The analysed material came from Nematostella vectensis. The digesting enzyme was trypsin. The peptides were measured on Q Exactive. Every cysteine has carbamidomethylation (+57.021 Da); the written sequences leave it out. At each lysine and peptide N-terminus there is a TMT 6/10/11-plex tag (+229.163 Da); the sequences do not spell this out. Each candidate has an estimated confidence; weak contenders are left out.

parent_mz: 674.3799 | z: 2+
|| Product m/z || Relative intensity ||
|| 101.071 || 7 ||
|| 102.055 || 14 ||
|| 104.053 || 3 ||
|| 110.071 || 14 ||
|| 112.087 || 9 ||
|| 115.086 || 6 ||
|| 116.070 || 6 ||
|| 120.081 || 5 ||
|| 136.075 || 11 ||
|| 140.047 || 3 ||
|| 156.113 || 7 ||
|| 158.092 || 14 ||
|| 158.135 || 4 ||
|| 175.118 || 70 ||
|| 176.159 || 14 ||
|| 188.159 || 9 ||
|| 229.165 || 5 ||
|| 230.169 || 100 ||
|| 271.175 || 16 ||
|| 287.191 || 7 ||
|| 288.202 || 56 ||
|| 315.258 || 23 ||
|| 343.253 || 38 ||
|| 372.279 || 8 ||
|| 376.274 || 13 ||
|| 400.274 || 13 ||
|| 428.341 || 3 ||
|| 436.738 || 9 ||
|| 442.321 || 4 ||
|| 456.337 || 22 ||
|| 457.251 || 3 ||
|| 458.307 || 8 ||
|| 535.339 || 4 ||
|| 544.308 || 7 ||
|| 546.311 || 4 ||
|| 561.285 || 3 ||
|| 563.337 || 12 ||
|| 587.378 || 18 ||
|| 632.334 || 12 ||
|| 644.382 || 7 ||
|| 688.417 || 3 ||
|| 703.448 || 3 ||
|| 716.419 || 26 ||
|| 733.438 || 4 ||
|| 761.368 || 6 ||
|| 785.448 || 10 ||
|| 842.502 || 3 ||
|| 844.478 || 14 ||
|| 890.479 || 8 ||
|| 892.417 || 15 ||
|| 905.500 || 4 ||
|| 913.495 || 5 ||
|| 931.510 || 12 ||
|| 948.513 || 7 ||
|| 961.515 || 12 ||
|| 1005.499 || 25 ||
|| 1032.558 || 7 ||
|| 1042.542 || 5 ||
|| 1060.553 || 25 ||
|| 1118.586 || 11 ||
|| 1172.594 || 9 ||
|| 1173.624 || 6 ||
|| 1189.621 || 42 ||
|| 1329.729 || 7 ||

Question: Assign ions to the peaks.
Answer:
101.071	immonium Q
102.055	immonium E
104.053	immonium M
112.087	immonium R-NH3
158.092	y1-NH3
175.118	y1
230.169	whole tag
271.175	y2-NH3
288.202	y2
315.258	a1
343.253	b1
428.341	a2
456.337	b2
587.378	b3
632.334	y5
716.419	b4
844.478	b5
892.417	y7
913.495	b6-H2O
931.510	b6
1005.499	y8
1032.558	a7
1042.542	b7-H2O
1060.553	b7
1173.624	b8

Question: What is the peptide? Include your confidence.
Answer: LLMEQSELR
Confidence: confident

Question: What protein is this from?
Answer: Cilia- and flagella-associated protein 58 central coiled coil domain-containing protein (NEMVEDRAFT_v1g158054, A7RFV9), residues 437 to 445.

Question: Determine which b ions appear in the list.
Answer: b1, b2, b3, b4, b5, b6, b7 and b8.